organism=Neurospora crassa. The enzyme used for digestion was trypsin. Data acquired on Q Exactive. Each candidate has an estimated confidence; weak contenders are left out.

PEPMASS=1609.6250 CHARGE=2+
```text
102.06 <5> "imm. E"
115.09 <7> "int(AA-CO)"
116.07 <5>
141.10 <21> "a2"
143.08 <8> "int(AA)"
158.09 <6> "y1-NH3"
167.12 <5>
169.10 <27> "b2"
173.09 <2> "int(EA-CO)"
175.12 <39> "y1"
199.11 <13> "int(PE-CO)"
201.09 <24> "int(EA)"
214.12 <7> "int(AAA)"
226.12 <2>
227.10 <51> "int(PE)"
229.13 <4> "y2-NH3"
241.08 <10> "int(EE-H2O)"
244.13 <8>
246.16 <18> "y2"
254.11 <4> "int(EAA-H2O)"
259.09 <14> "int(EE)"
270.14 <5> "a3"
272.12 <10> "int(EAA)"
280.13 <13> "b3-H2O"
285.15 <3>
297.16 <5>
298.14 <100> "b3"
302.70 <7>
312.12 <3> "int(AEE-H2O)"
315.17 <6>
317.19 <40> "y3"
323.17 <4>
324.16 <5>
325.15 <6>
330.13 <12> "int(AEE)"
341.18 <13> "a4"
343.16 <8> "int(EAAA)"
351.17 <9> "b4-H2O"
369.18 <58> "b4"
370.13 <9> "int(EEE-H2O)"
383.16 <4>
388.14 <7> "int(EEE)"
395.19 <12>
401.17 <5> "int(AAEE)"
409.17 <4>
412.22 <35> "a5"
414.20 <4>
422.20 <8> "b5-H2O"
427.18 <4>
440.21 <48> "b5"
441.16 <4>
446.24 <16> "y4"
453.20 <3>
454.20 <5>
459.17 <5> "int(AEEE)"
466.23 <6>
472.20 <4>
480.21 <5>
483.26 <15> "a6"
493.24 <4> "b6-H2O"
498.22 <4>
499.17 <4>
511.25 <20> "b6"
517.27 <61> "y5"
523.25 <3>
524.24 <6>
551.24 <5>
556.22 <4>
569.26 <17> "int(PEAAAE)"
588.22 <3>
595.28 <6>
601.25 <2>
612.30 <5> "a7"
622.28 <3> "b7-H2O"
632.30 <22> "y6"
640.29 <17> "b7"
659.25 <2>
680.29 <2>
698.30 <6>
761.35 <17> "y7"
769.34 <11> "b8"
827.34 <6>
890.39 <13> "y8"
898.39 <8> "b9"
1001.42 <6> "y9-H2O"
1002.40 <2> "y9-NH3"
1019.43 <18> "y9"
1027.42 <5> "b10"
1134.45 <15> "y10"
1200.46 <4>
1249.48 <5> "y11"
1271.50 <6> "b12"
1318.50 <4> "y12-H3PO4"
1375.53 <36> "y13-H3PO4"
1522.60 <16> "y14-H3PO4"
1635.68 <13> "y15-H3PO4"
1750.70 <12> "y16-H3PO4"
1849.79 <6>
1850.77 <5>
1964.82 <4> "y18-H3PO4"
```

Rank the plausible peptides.
APEAAAEEEEEDVDLFGS[Phospho]DDEEEDAEAAR
Match probability: 99%
Other candidates: none close

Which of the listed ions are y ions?
y1, y2, y3, y4, y5, y6, y7, y8, y9, y10 and y11.

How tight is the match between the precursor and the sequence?
Taking 1609.6201 as the calculated m/z, the error equals +3.1 ppm.